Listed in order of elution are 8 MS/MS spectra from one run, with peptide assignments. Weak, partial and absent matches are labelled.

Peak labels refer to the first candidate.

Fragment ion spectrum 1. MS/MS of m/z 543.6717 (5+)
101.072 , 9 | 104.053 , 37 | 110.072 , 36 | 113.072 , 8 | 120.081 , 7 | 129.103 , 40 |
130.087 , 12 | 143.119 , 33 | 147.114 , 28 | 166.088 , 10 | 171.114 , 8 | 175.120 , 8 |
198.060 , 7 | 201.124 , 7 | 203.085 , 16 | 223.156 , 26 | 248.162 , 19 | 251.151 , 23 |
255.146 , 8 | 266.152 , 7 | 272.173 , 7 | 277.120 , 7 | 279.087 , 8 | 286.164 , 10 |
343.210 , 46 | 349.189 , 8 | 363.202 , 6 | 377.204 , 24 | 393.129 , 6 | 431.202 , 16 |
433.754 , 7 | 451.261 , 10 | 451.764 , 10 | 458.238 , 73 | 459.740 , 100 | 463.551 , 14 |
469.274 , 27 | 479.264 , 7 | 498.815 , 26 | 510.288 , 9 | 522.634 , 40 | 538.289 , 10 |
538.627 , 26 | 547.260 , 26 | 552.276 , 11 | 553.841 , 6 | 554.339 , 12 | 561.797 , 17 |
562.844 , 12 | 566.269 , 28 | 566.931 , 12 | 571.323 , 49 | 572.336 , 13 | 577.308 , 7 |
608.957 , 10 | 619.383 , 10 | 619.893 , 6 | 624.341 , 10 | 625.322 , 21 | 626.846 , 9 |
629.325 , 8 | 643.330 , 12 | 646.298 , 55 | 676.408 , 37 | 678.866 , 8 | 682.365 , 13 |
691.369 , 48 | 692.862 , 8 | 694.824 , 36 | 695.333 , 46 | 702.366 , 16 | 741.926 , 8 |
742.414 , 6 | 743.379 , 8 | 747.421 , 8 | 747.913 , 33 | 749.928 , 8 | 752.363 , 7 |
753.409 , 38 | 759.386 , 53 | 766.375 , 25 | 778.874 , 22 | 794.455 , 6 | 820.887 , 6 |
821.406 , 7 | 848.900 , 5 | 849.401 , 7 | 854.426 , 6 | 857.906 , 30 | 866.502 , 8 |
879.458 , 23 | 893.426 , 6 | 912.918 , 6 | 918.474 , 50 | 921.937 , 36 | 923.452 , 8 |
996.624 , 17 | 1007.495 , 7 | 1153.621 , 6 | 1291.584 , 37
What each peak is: 175.120 is y1+ +R; 272.173 is y2+ +P; 343.210 is y3+ +A; 458.238 is y4+ +D; 571.323 is y5+ +I; 286.164 is y5++; 702.366 is y6+ +M; 759.386 is y7+ +G; 1291.584 is b10+; 646.298 is b10++; 431.202 is b10+++; 694.824 is b11++ +P; 463.551 is b11+++; 778.874 is b13++ +PA; 857.906 is b15++ +TG; 893.426 is b16++ +A; 921.937 is b17++ +G; 255.146 is y2-NH3+; 854.426 is y17-NH3++; 820.887 is b14-NH3++; 848.900 is b15-H2O++; 849.401 is b15-NH3++; 266.152 is internal PPA; 104.053 is imm. M; 110.072 is imm. H
Possible sequences:
  TRIHDTEHWDPPATGAGIGMIDAPR	secure
Modified residues: none | Formula: C117H180N36O37S | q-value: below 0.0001

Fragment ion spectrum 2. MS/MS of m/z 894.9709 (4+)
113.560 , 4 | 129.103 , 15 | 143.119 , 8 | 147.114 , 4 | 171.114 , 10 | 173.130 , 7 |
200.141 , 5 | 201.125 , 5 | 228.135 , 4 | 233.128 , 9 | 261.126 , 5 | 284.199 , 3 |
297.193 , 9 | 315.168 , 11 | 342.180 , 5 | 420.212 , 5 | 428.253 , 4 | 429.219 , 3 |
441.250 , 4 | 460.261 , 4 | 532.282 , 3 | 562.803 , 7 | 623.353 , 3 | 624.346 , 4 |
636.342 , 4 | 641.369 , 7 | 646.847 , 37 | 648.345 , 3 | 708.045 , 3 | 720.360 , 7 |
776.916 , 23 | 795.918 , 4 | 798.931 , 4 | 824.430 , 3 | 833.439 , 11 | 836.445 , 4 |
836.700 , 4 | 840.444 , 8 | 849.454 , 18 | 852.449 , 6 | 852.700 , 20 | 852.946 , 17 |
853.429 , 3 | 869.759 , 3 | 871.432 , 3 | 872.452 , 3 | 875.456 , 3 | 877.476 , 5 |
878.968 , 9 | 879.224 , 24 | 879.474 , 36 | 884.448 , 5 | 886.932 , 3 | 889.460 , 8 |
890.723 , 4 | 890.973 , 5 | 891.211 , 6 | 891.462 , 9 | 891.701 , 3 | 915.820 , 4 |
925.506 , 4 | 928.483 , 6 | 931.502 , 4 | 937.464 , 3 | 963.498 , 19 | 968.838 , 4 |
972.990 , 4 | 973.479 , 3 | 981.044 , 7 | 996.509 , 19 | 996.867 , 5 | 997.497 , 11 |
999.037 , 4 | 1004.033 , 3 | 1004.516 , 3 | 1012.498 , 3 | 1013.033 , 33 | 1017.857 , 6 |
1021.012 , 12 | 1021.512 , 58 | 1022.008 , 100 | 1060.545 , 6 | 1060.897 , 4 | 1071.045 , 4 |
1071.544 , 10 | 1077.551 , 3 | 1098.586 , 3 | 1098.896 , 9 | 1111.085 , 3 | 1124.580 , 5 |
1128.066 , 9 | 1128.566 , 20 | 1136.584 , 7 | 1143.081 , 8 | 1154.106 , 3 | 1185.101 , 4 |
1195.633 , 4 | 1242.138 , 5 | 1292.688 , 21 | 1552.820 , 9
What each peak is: 147.114 is y1+ +K; 420.212 is y4+ +SGE; 720.360 is y7+ +TQA; 833.439 is y8+ +I; 996.509 is y9+ +Y; 1124.580 is y10+ +K; 562.803 is y10++; 1195.633 is y11+ +A; 1292.688 is y12+ +P; 646.847 is y12++; 1552.820 is y14+ +PY; 776.916 is y14++; 925.506 is y25+++; 852.449 is y30++++; 171.114 is b2+ +AV; 284.199 is b3+ +L; 636.342 is b11++; 798.931 is b14++ +PVE; 849.454 is b15++ +T; 963.498 is b17++ +PM; 1013.033 is b18++ +V; 708.045 is b19+++ +P; 1143.081 is b20++ +Y; 129.103 is y1-H2O+; 315.168 is y3-H2O+; 931.502 is y17-H2O++; 429.219 is b8-NH3++; 840.444 is b15-H2O++; 889.460 is b16-NH3++; 1004.033 is b18-H2O++; 1004.516 is b18-NH3++; 143.119 is a2+; 878.968 is precursor-CH4SO++++; 890.723 is precursor-NH3++++; 297.193 is internal PAK; 460.261 is internal YPAK; 852.700 is y30++++ isotope; 852.946 is y30++++ 2nd isotope; 879.224 is precursor-CH4SO++++ isotope; 879.474 is precursor-CH4SO++++ 2nd isotope; 890.973 is precursor-NH3++++ isotope
Possible sequences:
  AVLDKM(ox)EAQLRPVETPMVPYPAKYITQASGEK	secure
Modified residues: oxidation on M6 | Formula: C159H258N40O49S2 | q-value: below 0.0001

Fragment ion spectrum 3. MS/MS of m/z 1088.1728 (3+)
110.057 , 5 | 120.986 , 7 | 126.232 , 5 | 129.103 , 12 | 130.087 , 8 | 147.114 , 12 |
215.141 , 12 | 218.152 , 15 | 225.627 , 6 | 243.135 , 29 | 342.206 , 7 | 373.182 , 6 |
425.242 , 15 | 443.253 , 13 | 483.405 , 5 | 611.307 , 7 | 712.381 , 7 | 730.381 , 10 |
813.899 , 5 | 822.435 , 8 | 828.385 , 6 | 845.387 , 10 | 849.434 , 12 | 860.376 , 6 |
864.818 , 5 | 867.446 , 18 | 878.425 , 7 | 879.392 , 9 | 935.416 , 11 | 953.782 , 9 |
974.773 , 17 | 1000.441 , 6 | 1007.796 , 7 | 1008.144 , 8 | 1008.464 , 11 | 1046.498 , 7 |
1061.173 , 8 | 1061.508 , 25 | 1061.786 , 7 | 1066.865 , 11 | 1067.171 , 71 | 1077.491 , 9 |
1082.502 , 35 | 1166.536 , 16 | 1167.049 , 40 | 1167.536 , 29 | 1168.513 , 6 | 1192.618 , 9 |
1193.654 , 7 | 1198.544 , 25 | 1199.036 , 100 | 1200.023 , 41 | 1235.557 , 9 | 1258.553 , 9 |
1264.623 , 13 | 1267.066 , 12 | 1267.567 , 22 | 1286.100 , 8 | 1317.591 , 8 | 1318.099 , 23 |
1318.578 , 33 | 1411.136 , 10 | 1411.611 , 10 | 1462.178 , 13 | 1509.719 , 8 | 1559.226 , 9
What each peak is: 147.114 is y1+ +K; 218.152 is y2+ +A; 1192.618 is y10+; 935.416 is y16++; 1198.544 is y21++; 1267.066 is y22++ +H; 1317.591 is y23++ +T; 243.135 is b2+ +EL; 342.206 is b3+ +V; 443.253 is b4+ +T; 730.381 is b6+ +WT; 867.446 is b7+ +H; 1264.623 is b11+; 1000.441 is b17++; 129.103 is y1-H2O+; 130.087 is y1-NH3+; 1166.536 is y21-CH4SO++; 1258.553 is y22-NH3++; 425.242 is b4-H2O+; 611.307 is b5-H2O+; 712.381 is b6-H2O+; 849.434 is b7-H2O+; 860.376 is b15-H2O++; 215.141 is a2+; 1082.502 is precursor-NH3+++; 1267.567 is y22++ isotope; 1318.099 is y23++ isotope
Possible sequences:
  ELVTWTHPANDEDTQMMAEDNLRM(ox)SLAK	favoured
  ELVTWTHPANDEDTQMM(ox)AEDNLRMSLAK	outside chance
  ELVTWTHPANDEDTQM(ox)MAEDNLRMSLAK	outside chance

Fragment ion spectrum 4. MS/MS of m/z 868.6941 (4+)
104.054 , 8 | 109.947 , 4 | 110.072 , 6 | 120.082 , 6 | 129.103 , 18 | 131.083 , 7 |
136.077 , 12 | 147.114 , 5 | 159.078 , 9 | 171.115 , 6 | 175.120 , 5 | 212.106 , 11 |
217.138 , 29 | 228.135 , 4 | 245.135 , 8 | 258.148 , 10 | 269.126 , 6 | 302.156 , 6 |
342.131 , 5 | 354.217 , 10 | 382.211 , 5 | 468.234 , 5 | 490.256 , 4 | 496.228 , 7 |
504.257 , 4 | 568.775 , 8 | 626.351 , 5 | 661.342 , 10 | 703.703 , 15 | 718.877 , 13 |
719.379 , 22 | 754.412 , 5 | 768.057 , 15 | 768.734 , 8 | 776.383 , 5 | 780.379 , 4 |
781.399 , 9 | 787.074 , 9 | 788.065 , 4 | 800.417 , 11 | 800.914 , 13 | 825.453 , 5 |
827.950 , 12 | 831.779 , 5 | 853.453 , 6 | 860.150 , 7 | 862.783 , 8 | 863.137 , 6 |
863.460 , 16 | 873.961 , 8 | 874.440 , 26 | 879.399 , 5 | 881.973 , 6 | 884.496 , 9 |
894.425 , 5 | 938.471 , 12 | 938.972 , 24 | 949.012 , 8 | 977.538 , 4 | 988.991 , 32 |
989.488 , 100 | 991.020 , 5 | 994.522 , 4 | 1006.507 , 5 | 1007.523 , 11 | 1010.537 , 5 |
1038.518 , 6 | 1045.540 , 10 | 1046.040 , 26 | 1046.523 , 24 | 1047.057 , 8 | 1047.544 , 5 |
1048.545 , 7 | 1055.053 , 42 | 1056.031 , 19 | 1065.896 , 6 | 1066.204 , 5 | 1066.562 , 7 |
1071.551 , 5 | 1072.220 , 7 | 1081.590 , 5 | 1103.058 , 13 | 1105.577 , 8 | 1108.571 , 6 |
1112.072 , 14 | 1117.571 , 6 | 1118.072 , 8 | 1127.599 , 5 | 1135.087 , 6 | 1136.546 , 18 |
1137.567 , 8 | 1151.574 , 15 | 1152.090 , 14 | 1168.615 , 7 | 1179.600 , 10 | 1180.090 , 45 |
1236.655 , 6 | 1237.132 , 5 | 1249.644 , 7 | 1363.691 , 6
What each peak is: 147.114 is y1+ +K; 661.342 is y6+; 776.383 is y7+ +D; 1038.518 is y9+ +YV; 1151.574 is y10+ +I; 754.412 is y13++ +VTR; 827.950 is y14++ +F; 884.496 is y15++ +L; 949.012 is y16++ +E; 1006.507 is y17++ +D; 1055.053 is y18++ +P; 703.703 is y18+++; 1112.072 is y19++ +N; 1168.615 is y20++ +L; 1048.545 is y27+++; 1072.220 is y28+++ +A; 159.078 is b2+ +SA; 258.148 is b3+ +V; 780.379 is b8+; 894.425 is b9+ +N; 504.257 is b10++ +L; 1136.546 is b11+ +E; 568.775 is b11++; 1249.644 is b12+ +L; 1363.691 is b13+ +N; 129.103 is y1-H2O+; 1046.040 is y18-H2O++; 1046.523 is y18-NH3++; 1103.058 is y19-H2O++; 989.488 is b10-H2O+; 1152.090 is b21-H2O++; 131.083 is a2+; 342.131 is internal PDE; 104.054 is imm. M; 110.072 is imm. H; 120.082 is imm. F; 136.077 is imm. Y
Possible sequences:
  SAVANAEHNLELNPDELFVTRIYVDQGPTMK	probable
Modified residues: none | Formula: C152H239N41O50S | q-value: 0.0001

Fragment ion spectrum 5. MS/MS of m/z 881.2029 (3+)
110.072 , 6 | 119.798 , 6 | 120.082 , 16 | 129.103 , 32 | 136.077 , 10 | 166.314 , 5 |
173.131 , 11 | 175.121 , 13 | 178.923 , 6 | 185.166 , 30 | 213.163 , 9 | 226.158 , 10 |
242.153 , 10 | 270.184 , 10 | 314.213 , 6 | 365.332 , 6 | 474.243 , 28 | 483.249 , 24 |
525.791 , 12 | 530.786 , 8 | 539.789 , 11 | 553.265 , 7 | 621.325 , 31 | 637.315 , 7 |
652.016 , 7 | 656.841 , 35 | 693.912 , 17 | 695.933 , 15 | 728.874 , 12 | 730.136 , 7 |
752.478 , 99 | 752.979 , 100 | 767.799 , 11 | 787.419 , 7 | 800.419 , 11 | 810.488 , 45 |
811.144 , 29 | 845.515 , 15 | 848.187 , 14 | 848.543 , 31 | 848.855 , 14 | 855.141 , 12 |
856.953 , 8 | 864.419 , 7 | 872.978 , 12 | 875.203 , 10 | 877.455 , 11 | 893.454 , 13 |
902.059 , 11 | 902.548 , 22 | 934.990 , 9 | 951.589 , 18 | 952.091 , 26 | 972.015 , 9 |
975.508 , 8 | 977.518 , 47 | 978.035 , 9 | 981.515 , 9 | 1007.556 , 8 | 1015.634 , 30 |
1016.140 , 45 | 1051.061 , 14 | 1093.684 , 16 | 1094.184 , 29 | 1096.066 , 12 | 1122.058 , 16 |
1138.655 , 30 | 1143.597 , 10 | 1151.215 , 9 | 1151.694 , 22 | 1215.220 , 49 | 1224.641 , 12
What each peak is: 175.121 is y1+ +R; 695.933 is y12++; 752.478 is y13++ +L; 845.515 is y15++ +AD; 902.059 is y16++ +L; 951.589 is y17++ +V; 1015.634 is y18++ +K; 1093.684 is y20++ +GV; 1151.215 is y21++ +D; 1215.220 is y23++ +GA; 810.488 is y23+++; 848.187 is y24+++ +I; 213.163 is b2+ +VI; 270.184 is b3+ +G; 1138.655 is b12+; 185.166 is a2+; 875.203 is precursor-H2O+++; 242.153 is internal IGA; 752.979 is y13++ isotope; 952.091 is y17++ isotope; 1016.140 is y18++ isotope; 1094.184 is y20++ isotope
Possible sequences:
  VIGADGVKVLADLPPREVLLAQVLR	probable
Modified residues: none | Formula: C120H209N33O33 | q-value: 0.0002

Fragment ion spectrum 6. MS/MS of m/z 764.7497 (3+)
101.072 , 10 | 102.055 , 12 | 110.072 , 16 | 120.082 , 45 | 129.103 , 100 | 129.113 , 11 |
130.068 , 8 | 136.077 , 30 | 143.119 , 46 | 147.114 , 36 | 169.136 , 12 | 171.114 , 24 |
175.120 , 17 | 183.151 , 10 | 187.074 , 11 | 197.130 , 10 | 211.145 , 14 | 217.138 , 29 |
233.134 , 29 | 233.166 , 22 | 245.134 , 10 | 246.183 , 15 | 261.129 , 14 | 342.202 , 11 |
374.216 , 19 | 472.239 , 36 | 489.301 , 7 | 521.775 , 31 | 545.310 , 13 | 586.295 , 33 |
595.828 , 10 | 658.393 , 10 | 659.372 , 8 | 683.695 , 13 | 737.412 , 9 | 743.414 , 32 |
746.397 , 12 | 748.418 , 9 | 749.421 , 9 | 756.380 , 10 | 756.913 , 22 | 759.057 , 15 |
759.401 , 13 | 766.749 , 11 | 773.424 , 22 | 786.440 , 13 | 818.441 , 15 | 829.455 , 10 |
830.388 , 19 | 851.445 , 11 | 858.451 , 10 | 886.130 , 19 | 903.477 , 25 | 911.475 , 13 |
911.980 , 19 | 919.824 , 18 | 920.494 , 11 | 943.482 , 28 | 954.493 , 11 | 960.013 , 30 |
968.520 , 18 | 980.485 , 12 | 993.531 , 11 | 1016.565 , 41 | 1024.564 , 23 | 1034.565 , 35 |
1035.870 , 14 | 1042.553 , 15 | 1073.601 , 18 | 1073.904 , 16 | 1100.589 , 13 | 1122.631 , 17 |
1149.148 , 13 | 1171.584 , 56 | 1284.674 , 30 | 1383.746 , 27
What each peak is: 175.120 is y1+ +R; 545.310 is y5+; 658.393 is y6+ +I; 773.424 is y7+ +D; 903.477 is y16++; 960.013 is y17++ +I; 1016.565 is y18++ +I; 261.129 is b2+ +M(ox)I; 374.216 is b3+ +I; 197.130 is b2-CH4SO+; 233.134 is a2+; 102.055 is imm. E; 120.082 is imm. F; 129.113 is imm. R
Possible sequences:
  M(ox)IIIGERINGMFKDIGEALR	probable
Modified residues: oxidation on M1 | Formula: C100H170N28O29S2 | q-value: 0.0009
Looks chimeric with: RGDAAEMVLVELVK, charge 2, m/z 765.43; its peaks: 147.114 is y1+; 246.183 is y2+; 830.388 is b8+; 943.482 is b9+; 1171.584 is b11+; 1284.674 is b12+; 1383.746 is b13+

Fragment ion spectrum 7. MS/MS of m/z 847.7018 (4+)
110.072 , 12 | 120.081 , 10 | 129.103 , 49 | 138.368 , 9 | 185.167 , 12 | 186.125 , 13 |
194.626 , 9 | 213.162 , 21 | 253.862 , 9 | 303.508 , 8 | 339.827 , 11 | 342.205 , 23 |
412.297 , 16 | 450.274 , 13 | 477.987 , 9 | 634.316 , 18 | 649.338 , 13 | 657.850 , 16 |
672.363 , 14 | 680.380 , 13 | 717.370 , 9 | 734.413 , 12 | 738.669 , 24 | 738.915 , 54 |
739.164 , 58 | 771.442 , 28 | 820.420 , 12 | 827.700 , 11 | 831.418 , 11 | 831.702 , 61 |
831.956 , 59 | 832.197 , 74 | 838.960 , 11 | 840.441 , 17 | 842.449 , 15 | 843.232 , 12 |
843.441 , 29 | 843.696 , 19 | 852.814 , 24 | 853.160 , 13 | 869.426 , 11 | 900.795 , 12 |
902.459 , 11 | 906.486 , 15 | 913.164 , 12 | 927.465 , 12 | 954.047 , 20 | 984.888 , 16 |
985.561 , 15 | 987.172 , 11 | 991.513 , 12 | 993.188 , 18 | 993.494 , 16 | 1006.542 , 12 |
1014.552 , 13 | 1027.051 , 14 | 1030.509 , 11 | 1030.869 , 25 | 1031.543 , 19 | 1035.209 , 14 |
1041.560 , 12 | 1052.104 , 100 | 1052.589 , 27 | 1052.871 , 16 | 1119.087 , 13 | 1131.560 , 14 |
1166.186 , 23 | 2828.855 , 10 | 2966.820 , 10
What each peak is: 672.363 is y6+; 771.442 is y7+ +V; 450.274 is y8++ +K; 1014.552 is y9+ +D; 657.850 is y11++ +YH; 1119.087 is b20++; 649.338 is y11-NH3++; 831.702 is precursor-CH4SO++++; 843.441 is precursor-NH3++++; 110.072 is imm. H; 120.081 is imm. F; 831.956 is precursor-CH4SO++++ isotope; 843.696 is precursor-NH3++++ isotope
Possible sequences:
  SM(ox)SDPIADFLTRIRNAGLVYHDKVEIPASR	uncertain

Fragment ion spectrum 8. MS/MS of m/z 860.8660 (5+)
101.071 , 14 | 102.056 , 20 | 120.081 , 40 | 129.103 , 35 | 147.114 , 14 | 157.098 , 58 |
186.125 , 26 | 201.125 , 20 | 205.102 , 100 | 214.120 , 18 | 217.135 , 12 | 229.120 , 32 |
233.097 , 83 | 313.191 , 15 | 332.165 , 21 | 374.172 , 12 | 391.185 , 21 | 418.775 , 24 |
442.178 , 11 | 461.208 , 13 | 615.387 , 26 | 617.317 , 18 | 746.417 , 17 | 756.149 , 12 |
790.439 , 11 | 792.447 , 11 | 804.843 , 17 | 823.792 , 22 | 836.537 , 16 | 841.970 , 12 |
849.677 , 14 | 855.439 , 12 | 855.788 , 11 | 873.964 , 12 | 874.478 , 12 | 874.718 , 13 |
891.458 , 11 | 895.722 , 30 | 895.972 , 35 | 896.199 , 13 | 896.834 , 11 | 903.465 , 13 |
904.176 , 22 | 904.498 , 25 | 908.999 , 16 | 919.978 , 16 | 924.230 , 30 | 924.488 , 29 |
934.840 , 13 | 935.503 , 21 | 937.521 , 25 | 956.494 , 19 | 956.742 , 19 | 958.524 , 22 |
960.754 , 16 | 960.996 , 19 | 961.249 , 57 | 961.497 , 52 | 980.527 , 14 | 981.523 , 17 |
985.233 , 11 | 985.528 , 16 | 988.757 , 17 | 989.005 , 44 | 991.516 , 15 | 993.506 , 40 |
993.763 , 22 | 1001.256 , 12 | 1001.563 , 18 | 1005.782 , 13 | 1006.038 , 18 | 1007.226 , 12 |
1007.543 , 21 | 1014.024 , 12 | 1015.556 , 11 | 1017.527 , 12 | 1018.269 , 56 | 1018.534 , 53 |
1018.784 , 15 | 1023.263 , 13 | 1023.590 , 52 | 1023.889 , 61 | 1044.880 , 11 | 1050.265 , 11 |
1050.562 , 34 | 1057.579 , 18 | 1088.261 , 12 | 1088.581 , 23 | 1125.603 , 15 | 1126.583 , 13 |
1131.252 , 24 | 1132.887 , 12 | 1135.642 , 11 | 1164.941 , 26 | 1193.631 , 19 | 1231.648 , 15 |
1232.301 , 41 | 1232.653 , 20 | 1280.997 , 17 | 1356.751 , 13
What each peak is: 147.114 is y1+ +K; 615.387 is y6+; 746.417 is y7+ +M; 617.317 is y11++; 214.120 is b2+ +NV; 313.191 is b3+ +V; 1001.563 is b9+; 904.176 is b25+++; 129.103 is y1-H2O+; 1193.631 is y21-NH3++; 891.458 is b17-NH3++; 991.516 is b19-NH3++; 186.125 is a2+; 101.071 is imm. Q; 102.056 is imm. E; 120.081 is imm. F
Possible sequences:
  NVVLDKKFGSPLITNDGVTIAREIELEDPFENMGAQLVK	uncertain

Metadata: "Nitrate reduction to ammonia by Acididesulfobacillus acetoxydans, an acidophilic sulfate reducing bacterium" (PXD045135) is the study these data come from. Organism: Acididesulfobacillus acetoxydans. Sample conditions: strain: DSM 29876; material: cells; medium: anoxic basal medium with glycerol and yeast extract; time: mid-exponential phase; treatment: sulfate as electron acceptor (20 mM sulfate). The protease here was trypsin. Recorded with HCD fragmentation (instrument: Orbitrap Exploris 480).